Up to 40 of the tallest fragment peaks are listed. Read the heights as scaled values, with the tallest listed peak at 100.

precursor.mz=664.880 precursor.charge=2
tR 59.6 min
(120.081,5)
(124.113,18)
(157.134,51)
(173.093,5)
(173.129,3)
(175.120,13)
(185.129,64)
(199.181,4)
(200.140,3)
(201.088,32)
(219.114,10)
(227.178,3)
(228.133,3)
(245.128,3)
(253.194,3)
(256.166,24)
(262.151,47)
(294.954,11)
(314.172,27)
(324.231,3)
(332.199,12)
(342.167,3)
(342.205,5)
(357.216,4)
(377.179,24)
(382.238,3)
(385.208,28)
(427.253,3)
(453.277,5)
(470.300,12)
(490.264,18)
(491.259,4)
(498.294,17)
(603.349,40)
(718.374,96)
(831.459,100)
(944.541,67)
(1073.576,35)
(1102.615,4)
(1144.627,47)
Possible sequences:
#1 ALAELLDLLDSR - 0.99
Modifications: none | Molecular formula: C58H101N15O20 | Matched intensity: 90% | Cleavages seen: 10 of 11 | Protein: Glutamyl-tRNA(Gln) amidotransferase subunit B, mitochondrial (GATB, O75879) | Position in protein: 450-461 | Neutral mass: 1327.745 Da | Residues whose order the peaks leave open: A1-L2
Fragment matches: 175.120 is y(1), 262.151 is y(2), 377.179 is y(3), 490.264 is y(4), 603.349 is y(5), 718.374 is y(6), 831.459 is y(7), 944.541 is y(8), 1073.576 is y(9), 1144.627 is y(10), 185.129 is b(2), 256.166 is b(3), 385.208 is b(4), 498.294 is b(5), 245.128 is y(2)-17, 157.134 is a(2), 357.216 is a(4), 470.300 is a(5), 173.093 is int(AE-28), 199.181 is int(LL-28), 201.088 is int(AE), 227.178 is int(LL), 314.172 is int(LAE), 342.205 is int(LLD), 427.253 is int(LAEL)

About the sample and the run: The analysed material came from Homo sapiens. Peptide fragmentation: HCD.